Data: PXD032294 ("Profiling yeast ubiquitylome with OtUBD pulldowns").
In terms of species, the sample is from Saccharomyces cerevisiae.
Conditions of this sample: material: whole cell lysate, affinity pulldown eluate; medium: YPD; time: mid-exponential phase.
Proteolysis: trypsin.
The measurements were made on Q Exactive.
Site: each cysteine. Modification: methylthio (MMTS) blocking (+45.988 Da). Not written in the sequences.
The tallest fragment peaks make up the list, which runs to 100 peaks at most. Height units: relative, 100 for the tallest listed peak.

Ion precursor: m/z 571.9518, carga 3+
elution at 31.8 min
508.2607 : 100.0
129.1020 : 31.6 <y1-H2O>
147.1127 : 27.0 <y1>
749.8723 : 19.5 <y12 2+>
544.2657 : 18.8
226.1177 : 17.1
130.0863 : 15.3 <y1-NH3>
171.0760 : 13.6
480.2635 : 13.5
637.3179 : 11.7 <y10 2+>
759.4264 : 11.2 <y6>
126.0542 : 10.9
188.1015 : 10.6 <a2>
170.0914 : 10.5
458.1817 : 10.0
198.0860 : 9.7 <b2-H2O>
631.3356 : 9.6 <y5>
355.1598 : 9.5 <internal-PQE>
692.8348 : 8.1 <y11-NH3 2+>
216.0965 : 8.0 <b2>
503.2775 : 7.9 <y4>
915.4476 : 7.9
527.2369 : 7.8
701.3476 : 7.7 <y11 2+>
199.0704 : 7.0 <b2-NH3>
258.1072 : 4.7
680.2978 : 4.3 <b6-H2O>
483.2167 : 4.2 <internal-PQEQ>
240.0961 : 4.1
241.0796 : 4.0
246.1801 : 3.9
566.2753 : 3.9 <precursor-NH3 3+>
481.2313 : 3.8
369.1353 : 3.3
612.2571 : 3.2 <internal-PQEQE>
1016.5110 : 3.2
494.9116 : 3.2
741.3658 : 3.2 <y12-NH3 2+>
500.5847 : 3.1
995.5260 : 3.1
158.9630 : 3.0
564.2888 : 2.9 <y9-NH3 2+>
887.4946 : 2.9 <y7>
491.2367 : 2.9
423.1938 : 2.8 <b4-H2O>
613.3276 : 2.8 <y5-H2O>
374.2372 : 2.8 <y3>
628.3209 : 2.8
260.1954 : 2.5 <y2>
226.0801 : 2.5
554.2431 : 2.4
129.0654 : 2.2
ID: QSPQEQEQKQENLK (0.99)
Modifications: none
Formula: C70H116N22O28
Calculated monoisotopic mass: 1712.8329 Da
Error: +0.4 ppm
Share of listed intensity explained: 47%
Backbone bonds with an ion: 10 of 13
Protein: High-affinity glutamine permease (GNP1, P48813)
Protein positions: 133-146
Observed mass: 1712.834 Da
Residues the ladder does not order: Q1-S2, E5-E7